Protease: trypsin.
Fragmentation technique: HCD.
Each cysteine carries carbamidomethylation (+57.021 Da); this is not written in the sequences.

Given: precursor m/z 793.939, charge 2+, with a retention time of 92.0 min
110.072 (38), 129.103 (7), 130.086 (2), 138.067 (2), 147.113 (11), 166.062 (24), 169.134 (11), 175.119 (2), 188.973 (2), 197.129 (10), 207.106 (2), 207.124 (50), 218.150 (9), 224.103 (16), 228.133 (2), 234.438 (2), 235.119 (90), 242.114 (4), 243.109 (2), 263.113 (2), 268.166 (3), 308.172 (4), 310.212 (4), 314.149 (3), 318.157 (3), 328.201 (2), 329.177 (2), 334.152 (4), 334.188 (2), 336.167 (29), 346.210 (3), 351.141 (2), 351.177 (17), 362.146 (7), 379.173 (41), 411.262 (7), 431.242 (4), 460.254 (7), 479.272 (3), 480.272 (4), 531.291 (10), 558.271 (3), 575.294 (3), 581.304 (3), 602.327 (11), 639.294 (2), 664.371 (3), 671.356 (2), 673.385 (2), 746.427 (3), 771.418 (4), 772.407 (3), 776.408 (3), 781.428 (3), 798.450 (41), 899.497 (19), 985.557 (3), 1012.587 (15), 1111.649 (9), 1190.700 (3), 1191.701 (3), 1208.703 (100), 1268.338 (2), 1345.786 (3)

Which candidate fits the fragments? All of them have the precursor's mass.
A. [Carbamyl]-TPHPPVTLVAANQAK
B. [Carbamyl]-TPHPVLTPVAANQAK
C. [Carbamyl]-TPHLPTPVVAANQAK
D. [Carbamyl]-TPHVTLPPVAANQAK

B: [Carbamyl]-TPHPVLTPVAANQAK.

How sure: 99%
Identified fragments: [(110.072, "immonium H"), (129.103, "y1-H2O+"), (130.086, "y1-NH3+"), (147.113, "y1+"), (169.134, "int PV-CO"), (197.129, "int PV"), (207.124, "int PH-CO"), (218.150, "y2+"), (224.103, "b2-H2O+"), (235.119, "int PH"), (242.114, "b2+"), (243.109, "int NQ"), (268.166, "int PVA"), (310.212, "int PVL"), (314.149, "int ANQ"), (328.201, "y3-H2O+"), (334.188, "int HPV"), (346.210, "y3+"), (351.177, "a3+"), (379.173, "b3+"), (411.262, "int PVLT"), (431.242, "int PHPV"), (460.254, "y4+"), (531.291, "y5+"), (575.294, "b5+"), (581.304, "int PVAANQ"), (602.327, "y6+"), (673.385, "y13++"), (771.418, "b7-H2O+"), (781.428, "y8-NH3+"), (798.450, "y8+"), (899.497, "y9+"), (985.557, "b9+"), (1012.587, "y10+"), (1111.649, "y11+"), (1190.700, "y12-H2O+"), (1191.701, "y12-H2O+ 13C"), (1208.703, "y12+")]